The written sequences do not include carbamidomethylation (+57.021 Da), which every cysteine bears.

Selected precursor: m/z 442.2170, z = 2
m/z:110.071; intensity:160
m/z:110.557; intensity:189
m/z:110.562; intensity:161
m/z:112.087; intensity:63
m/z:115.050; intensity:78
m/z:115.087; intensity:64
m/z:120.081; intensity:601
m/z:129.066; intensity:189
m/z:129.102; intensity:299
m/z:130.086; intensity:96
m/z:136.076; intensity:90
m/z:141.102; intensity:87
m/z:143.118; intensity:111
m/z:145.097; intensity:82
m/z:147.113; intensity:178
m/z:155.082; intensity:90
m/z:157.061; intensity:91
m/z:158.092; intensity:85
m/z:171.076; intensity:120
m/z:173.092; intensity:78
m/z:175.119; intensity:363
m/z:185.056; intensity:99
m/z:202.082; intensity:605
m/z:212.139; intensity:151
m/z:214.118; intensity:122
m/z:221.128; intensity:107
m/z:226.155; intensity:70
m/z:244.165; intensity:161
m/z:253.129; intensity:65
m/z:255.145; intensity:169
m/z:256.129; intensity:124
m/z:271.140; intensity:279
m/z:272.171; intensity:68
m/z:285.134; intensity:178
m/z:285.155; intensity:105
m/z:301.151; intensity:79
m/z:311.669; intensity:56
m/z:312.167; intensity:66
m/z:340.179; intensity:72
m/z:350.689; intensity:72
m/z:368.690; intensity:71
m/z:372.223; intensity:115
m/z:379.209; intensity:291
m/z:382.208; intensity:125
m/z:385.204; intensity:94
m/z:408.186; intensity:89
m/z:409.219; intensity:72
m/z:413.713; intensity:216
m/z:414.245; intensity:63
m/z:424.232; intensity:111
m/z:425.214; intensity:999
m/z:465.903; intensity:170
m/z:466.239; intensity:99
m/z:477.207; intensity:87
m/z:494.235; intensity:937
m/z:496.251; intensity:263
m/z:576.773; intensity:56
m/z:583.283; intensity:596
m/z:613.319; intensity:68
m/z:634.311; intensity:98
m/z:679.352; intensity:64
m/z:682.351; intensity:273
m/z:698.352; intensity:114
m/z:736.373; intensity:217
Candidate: SNVSSFSR, probability 0.99
Modifications: none
Calculated monoisotopic mass: 882.4195 Da
Bonds covered: 5 of 7
Protein: L-lactate dehydrogenase (cytochrome) (A0A0F7SRZ6)
Location: 218-225
Precursor neutral mass: 882.419 Da
Fragment ions: imm. R-NH3 (112.087); imm. F (120.081); y(1)-NH3+ (158.092); y(1)+ (175.119); b(2)-NH3+ (185.056); b(2)+ (202.082); b(3)+ (301.151); y(3)+ (409.219); y(4)+ (496.251); y(5)+ (583.283); y(6)+ (682.351)

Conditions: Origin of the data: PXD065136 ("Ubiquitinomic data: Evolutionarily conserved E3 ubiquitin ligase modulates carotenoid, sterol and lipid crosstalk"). Source species: Phaffia rhodozyma. Conditions of this sample: strain: CBS 6938; genotype: wild type; material: cells; time: 12 h culture; extract: K-ε-GG ubiquitin remnant peptide enrichment. Digestion: trypsin. The instrument in this experiment was Q Exactive HF-X; ions were fragmented by HCD.